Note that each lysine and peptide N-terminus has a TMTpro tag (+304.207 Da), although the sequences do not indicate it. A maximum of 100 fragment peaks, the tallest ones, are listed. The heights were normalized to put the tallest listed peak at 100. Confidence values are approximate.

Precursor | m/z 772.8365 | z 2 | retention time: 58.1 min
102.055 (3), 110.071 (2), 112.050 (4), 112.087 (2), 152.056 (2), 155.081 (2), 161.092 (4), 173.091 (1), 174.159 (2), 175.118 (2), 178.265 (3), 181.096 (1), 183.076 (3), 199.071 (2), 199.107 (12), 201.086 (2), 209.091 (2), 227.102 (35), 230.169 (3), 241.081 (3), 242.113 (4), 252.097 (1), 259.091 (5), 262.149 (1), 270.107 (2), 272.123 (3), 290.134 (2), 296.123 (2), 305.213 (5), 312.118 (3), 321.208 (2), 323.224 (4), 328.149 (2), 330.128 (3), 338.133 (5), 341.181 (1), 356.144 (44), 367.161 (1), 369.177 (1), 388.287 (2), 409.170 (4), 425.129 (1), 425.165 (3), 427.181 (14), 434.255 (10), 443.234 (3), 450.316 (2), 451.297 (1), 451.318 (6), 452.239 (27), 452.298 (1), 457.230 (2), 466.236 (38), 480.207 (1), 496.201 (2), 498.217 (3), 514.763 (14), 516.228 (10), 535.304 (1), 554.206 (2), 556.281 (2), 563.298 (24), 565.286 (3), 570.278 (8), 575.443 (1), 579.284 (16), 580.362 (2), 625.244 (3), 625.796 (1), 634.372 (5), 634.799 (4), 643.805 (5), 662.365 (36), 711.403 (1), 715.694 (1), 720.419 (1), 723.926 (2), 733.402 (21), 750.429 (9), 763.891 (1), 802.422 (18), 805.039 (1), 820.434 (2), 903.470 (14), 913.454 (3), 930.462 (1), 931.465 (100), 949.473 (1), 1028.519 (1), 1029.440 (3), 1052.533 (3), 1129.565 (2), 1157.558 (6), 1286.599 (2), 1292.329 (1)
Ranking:
* EEVAS[Phospho]EPEEAA: 99%
Precursor error: -2.0 ppm
Intensity explained: 52%
Cleavages seen: 7 of 10
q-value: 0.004
Specificity: one end was not made by the enzyme
Residues the ladder does not order: S5-E6, P7-E8
Annotation:
- immonium E, 102.055
- y2, 161.092
- y3-H2O, 272.123
- y3, 290.134
- cleaved tag, 305.213
- internal EEA-H2O, 312.118
- internal EEA, 330.128
- internal EPE-H2O, 338.133
- internal EPE, 356.144
- internal PEEA, 427.181
- b1, 434.255
- y5-H2O, 498.217
- y5, 516.228
- a2, 535.304
- b2, 563.298
- a3, 634.372
- b3, 662.365
- b4, 733.402
- b5-H3PO4, 802.422
- b6-H3PO4, 931.465
- b7-H3PO4, 1028.519
- b6, 1029.440
- b8-H3PO4, 1157.558
- b9-H3PO4, 1286.599

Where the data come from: Experimental condition: fraction: 1. Proteolysis was carried out with trypsin. These are HCD spectra.